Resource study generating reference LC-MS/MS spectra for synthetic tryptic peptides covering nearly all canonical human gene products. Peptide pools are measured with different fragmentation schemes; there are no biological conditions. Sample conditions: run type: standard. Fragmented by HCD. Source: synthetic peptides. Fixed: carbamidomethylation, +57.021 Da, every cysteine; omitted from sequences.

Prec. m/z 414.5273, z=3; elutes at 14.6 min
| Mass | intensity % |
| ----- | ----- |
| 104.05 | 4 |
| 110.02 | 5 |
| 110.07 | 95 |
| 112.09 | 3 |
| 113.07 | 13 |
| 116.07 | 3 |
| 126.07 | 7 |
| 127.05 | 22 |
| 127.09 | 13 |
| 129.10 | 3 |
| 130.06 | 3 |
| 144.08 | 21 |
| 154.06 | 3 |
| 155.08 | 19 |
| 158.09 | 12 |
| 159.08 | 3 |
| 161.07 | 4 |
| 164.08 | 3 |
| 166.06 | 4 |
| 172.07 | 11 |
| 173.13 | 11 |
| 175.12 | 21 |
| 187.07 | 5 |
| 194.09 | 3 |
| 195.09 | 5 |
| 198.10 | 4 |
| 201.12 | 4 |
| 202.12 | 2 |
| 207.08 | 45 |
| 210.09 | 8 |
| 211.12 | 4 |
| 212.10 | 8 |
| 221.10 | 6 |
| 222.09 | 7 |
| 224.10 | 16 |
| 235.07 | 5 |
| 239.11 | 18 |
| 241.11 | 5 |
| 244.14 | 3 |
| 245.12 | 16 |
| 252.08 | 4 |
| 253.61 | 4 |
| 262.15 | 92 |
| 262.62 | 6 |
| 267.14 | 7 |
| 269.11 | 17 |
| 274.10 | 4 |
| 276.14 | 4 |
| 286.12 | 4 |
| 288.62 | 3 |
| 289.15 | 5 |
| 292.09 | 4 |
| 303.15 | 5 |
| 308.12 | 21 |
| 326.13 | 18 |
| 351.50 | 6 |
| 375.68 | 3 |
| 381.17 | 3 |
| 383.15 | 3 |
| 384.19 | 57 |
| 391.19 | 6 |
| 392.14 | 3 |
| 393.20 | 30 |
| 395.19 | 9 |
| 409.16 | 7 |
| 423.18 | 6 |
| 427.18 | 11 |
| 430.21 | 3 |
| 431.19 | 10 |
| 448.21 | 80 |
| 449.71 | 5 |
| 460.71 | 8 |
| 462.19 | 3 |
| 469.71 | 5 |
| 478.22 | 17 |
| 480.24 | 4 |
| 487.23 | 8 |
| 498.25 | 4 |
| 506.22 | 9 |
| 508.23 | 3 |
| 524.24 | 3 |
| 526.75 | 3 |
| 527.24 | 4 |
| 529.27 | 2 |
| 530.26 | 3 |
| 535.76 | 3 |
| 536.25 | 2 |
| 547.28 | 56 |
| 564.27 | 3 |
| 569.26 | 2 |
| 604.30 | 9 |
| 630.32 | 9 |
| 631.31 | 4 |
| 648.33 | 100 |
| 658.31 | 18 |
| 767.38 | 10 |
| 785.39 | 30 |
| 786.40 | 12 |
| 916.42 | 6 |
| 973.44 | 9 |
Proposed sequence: NGPGMHTVGESR
Confidence in the match: firm
Runners-up: nothing close
Modified residues: none
Calculated mass: 1240.5619 Da
Precursor error: -1.4 ppm
Explained intensity: 72%
Precursor neutral mass: 1240.560 Da
Order not shown by the fragments: none
Peak annotations:
175.12  y1+
262.15  y2+
391.19  y3+
448.21  y4+
547.28  y5+
648.33  y6+
785.39  y7+
393.20  y7++
916.42  y8+
487.23  y9++
535.76  y10++
564.27  y11++
172.07  b2+
158.09  y1-NH3+
244.14  y2-H2O+
245.12  y2-NH3+
430.21  y4-H2O+
431.19  y4-NH3+
529.27  y5-H2O+
530.26  y5-NH3+
630.32  y6-H2O+
631.31  y6-NH3+
767.38  y7-H2O+
384.19  y7-H2O++
449.71  y8-H2O++
478.22  y9-H2O++
526.75  y10-H2O++
527.24  y10-NH3++
154.06  b2-H2O+
288.62  b6-H2O++
144.08  a2+
127.09  int GP-CO
155.08  int GP
159.08  int GE-CO
173.13  int TV-CO
187.07  int GE
201.12  int TV
211.12  int HT-CO
212.10  int GPG
221.10  int HT-H2O
239.11  int HT
241.11  int MH-CO
269.11  int MH
274.10  int GES
286.12  int PGM
326.13  int GMH
423.18  int PGMH
427.18  int GMHT
104.05  immonium M
110.07  immonium H
112.09  immonium R-NH3